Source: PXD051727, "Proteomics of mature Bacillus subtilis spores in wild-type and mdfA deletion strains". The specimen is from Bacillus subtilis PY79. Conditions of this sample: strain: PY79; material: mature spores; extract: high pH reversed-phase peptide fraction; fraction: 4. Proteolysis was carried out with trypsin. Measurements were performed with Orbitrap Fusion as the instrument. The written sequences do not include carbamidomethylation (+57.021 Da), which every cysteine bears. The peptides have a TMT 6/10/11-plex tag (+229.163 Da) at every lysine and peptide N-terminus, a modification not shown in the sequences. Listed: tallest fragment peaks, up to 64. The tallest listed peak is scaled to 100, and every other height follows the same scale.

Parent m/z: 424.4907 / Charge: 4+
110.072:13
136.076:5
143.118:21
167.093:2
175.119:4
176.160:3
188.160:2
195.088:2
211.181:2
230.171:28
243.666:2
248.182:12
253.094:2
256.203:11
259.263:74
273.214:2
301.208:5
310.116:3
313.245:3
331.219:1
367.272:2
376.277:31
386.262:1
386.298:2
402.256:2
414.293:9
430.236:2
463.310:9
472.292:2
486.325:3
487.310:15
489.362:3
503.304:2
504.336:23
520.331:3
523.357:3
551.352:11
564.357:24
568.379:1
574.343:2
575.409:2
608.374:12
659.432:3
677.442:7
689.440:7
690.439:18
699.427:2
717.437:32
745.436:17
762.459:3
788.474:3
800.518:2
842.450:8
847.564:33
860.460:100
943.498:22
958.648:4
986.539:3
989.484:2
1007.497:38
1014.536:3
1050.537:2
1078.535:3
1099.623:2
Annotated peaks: 376.28: y1 +K; 504.34: y2 +Q; 301.21: b1 +A; 414.29: b2 +L; 551.35: b3 +H; 608.37: b4 +G; 745.44: b5 +H; 860.46: b6 +D; 1007.50: b7 +M[+15.9949]; 1078.54: b8 +A; 486.33: y2-H2O; 487.31: y2-NH3; 842.45: b6-H2O; 943.50: b7-CH4SO; 989.48: b7-H2O; 1014.54: b8-CH4SO; 273.21: a1; 386.30: a2; 523.36: a3; 717.44: a5; 1050.54: a8; 167.09: internal-HG-CO; 195.09: internal-HG; 253.09: internal-HD; 310.12: internal-GHD; 110.07: Imm-H; 230.17: tag ion
Matches:
- ALHGHDM[+15.9949]AIQK (confidence 99%)
Mods: oxidation on M7
Theoretical neutral mass: 1693.9340 Da
Mass error: -0.2 ppm
Backbone bonds with an ion: 10 of 10
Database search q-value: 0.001
Source protein: Uncharacterized protein YxeD (yxeD, P54943)
Location: 63-73
Residues the ladder does not order: none